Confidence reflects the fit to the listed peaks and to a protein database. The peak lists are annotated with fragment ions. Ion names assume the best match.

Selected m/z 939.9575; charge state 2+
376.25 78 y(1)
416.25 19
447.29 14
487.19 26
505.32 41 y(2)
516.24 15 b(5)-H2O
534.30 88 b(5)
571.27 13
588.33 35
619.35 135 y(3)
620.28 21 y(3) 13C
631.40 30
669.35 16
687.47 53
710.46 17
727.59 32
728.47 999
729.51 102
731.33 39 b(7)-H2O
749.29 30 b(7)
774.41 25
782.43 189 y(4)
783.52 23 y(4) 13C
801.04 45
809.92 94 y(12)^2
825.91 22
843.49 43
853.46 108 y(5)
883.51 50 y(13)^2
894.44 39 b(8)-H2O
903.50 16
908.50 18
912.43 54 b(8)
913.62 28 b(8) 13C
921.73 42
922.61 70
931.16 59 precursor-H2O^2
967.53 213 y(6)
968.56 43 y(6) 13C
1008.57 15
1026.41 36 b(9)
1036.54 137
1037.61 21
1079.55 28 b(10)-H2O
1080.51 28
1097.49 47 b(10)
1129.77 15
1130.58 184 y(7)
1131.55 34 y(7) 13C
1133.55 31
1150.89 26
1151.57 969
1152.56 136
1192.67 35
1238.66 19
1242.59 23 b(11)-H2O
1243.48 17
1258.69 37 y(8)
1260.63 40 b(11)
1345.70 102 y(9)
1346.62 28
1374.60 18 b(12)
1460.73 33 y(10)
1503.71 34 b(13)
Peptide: IFGTDSQYNAYNEK(+229.16)
Assignment confidence: 0.99
Chemical formula: C81[13C]4H124N19[15N]O28 | Backbone bonds with an ion: 12 of 13 | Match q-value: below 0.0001 | Neutral mass: 1877.900 Da

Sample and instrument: The biological material was derived from Homo sapiens. Sample details: strain: SH-SY5Y; material: cell lysate; extract: streptavidin enrichment of probe-labelled proteins. Enzyme used for proteolysis: trypsin. MS/MS on Orbitrap Fusion Lumos, fragmentation by CID. Fragment masses are of low resolution, good to about 0.5 m/z.